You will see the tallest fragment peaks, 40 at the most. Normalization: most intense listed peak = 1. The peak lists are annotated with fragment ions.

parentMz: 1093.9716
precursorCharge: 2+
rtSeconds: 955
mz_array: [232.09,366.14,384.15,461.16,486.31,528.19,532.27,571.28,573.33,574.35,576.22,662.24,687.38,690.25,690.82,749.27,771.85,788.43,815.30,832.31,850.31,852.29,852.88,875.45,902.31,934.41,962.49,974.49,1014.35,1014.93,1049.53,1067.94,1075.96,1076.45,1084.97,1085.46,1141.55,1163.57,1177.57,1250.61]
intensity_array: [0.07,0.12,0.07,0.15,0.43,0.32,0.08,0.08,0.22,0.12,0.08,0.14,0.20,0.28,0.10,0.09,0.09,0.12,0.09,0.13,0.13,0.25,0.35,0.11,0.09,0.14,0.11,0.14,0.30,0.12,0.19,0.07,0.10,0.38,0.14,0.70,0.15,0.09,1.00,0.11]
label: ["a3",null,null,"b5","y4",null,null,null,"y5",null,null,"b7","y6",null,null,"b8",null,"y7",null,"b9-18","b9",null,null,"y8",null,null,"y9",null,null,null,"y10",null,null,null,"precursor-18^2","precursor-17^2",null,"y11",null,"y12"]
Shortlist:
- DGSNSNSSTSSNSSSTNSPLTR, probability 0.99
PTMs: none | Formula: C81H135N29O42 | Share of listed intensity explained: 41% | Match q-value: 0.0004

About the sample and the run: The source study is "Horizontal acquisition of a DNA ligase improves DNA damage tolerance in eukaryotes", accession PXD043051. Taxonomy: Adineta vaga. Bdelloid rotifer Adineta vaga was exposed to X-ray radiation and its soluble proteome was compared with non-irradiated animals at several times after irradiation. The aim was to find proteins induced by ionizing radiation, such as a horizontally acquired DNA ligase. Proteins were subjected to digestion with trypsin. The measurements were made on timsTOF Pro.